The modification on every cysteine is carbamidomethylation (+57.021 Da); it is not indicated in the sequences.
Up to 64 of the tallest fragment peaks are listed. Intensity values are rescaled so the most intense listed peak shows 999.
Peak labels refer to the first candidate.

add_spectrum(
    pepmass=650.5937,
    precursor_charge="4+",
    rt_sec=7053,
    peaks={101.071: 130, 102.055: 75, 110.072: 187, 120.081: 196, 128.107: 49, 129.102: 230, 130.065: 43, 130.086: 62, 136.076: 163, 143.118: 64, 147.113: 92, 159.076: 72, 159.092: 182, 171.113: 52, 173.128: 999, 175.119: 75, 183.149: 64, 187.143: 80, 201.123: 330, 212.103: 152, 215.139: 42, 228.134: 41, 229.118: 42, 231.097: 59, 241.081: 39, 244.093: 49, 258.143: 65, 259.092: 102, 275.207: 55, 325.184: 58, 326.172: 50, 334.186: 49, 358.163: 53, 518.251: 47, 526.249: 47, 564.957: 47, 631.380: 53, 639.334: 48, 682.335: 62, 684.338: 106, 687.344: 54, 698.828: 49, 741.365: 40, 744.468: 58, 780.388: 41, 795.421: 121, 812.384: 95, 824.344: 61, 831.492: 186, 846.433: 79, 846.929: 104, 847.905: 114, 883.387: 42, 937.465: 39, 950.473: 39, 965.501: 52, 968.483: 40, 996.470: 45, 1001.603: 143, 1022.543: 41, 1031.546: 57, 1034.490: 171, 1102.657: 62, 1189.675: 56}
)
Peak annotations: {"y1": 175.119, "y7": 824.344, "y9": 1034.490, "y12²⁺": 684.338, "y15²⁺": 846.433, "b6": 639.334, "b8": 795.421, "a2": 183.149, "E immonium": 102.055, "H immonium": 110.072, "Y immonium": 136.076, "y15²⁺ M+1": 846.929}
Sequence: LPVEEAVGIPNIPVHPIGYNDAER [90%]
Mods: none | Molecular formula: C117H183N31O36 | Error: +0.6 ppm | Explained intensity: 20% | Cleavages seen: 7 of 23 | Source protein: N-acetylated-alpha-linked acidic dipeptidase 2 (Naalad2, Q9CZR2) | Location: 271-294 | Organism: Mus musculus | Order not fixed by the main ion series: L1-A6, V7-G8, P10-I12, P13-H15, P16-I17, G18-E23

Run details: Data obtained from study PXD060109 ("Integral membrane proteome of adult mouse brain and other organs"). Taxon: Mus musculus. The sample: genotype: wild type; material: bladder; extract: integral membrane fraction (carbonate-extracted); time: adult. The protein sample was treated with trypsin for digestion.